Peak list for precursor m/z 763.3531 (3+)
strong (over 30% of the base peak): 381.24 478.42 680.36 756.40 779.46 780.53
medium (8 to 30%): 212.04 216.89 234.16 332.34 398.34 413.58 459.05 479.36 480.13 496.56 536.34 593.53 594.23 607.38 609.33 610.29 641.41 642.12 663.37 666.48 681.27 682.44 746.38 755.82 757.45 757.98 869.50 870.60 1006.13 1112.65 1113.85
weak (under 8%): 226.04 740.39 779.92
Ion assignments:
mz,ion
226.04,b2-H2O
234.16,y2
381.24,y3 or b3
478.42,y4
479.36,y4 isotope
609.33,b5
663.37,b6-NH3
680.36,b6
746.38,y13-H2O 2+
755.82,y13 2+
756.40,y6
757.45,y6 isotope
779.46,b7
869.50,y7
870.60,y7 isotope
1112.65,y9
Putative IDs: {"NEHDLAVPNGENEIYDPFSK": 0.99}
Elemental formula: C100H146N26O36
Calculated monoisotopic mass: 2287.0393 Da
Error: -0.8 ppm
Share of listed intensity explained: 59%
Backbone bonds with an ion: 8 of 19
Observed mass: 2287.037 Da

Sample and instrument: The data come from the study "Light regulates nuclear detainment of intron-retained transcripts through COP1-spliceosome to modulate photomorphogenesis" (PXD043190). The sample analysed here came from Arabidopsis thaliana. Sample conditions: genotype: DCS4 overexpression (Flag tag); treatment: immunoprecipitation bait DCS4 (Flag tag). Enzyme: trypsin. Data were collected with HCD fragmentation on Orbitrap Fusion. MS2 resolution: low (0.5 m/z tolerance).